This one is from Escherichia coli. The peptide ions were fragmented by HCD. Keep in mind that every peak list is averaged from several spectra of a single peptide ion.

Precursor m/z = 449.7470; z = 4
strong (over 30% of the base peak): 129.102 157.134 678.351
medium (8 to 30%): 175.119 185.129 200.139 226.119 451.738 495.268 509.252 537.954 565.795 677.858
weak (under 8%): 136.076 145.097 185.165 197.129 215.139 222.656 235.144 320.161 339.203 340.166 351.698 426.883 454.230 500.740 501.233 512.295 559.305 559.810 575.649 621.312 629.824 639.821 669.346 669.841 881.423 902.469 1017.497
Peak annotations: y1 175.119; y3++ 222.656; y5++ 351.698; y7 902.469; y7++ 451.738; y8 1017.497; y8++ 509.252; y9++ 565.795; y10++ 629.824; y11++ 678.351; y12+++ 495.268; y14+++ 537.954; y15+++ 575.649; b2 185.129; y8-NH3++ 500.740; y10-NH3++ 621.312; y11-H2O++ 669.346; y11-NH3++ 669.841; a2 157.134; int. AK 200.139; int. PQ 226.119; int. PQI 339.203; int. PQIN[Deamidated] 454.230; y8-NH3++ 13C 501.233
Possible peptides:
1. ALGAKPQIN[Deamidated]AEEEIRR	confident, 99%
Modifications: deamidation on N9 | Calculated mass: 1794.9588 Da | Intensity explained: 68% | Bond coverage: 11 of 15 | Organism: Escherichia coli | Residues whose order the peaks leave open: G3-A4, A10-E11, I14-R15